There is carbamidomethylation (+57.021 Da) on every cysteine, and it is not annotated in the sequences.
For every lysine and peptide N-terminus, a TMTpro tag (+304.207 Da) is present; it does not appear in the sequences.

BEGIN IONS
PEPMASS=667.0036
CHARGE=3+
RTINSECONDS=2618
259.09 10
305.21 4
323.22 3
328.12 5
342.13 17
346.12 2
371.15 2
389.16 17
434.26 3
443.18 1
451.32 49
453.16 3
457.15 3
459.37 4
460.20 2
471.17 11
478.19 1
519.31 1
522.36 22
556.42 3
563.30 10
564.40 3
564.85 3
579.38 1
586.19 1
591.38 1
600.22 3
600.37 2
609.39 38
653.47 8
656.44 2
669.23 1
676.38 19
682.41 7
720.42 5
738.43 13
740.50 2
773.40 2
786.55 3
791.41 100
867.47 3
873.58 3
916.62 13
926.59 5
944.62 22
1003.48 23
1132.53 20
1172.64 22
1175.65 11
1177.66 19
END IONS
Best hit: EEIDPDEEESAK
Confidence: 99%
Chemical formula: C72[13C]14H137N15[15N]4O34 | Calculated mass: 1997.9926 Da | Share of listed intensity explained: 64% | Backbone bonds with an ion: 9 of 11 | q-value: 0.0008 | Source protein: Ribosome biogenesis protein BMS1 homolog (BMS1, Q14692) | Taxon: Homo sapiens
Annotated peaks: y1 451.32, y3 609.39, y4 738.43, y5 867.47, b1 434.26, b2 563.30, b3 676.38, b4 791.41, b6 1003.48, b7 1132.53, y3-H2O 591.38, y4-H2O 720.42, b4-H2O 773.40, int(EE) 259.09, int(PDE) 342.13, int(EES) 346.12, int(DPDE) 457.15, int(PDEE) 471.17, int(PDEEE) 600.22, intact tag 305.21

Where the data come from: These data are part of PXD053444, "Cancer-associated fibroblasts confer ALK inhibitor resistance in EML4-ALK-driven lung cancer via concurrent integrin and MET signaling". Sampled organism(s): Homo sapiens. Sample details: run type: fraction series; extract: whole proteome (no phospho-enrichment); tmt channels: vehicle (DMSO) or ALK inhibitor (AL1), monoculture or coculture with fibroblasts, 4 replicates each; fraction: 19. Proteins were proteolysed with trypsin. Instrument = Q Exactive.